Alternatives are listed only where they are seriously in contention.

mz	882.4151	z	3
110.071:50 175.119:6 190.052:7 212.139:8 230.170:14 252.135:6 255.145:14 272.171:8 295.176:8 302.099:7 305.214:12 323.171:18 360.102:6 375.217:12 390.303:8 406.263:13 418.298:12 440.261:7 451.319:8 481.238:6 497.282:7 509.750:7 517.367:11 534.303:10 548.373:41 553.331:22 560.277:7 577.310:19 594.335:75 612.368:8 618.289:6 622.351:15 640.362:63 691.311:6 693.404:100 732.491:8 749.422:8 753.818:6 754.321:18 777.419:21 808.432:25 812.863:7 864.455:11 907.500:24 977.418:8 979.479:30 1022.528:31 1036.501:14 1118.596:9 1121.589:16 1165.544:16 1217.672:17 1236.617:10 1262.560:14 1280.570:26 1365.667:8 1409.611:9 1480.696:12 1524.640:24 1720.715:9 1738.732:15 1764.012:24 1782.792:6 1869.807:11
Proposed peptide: (tmtpro)-TFSHSDGEDEDVDVDVPGPAPR, probability 99%
PTMs: a TMTpro tag on the N-terminus | Calculated monoisotopic mass: 2644.2214 Da | From protein: High affinity cAMP-specific and IBMX-insensitive 3',5'-cyclic phosphodiesterase 8A (Pde8a, O88502) | Taxon: Mus musculus | Neutral mass: 2644.223 Da
Marked peaks:
imm H 110.071
y1 175.119
internal-PGP 252.135
y2-NH3 255.145
y2 272.171
internal-DGE 302.099
whole tag 305.214
internal-PGPA 323.171
internal-DED 360.102
b1 406.263
y4 440.261
b6-H2O^2 481.238
y5 497.282
b7-H2O^2 509.750
b2 553.331
y6-NH3 577.310
y6 594.335
a3 612.368
b3-H2O 622.351
b3 640.362
y7 693.404
a4 749.422
b11-H2O^2 753.818
b4 777.419
y8 808.432
b5 864.455
y9 907.500
b6 979.479
y10 1022.528
b7 1036.501
y11 1121.589
b8 1165.544
y12 1236.617
b9-H2O 1262.560
b9 1280.570
y13 1365.667
b10 1409.611
y14 1480.696
b11 1524.640
b13-H2O 1720.715
b13 1738.732

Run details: The sample was obtained from Mus musculus. Sample conditions: strain: C57BL/6J; genotype: wild type; mixed in run: ages 6, 15, 24 and 30 months. Digested with trypsin. Acquisition was done on Orbitrap Fusion Lumos.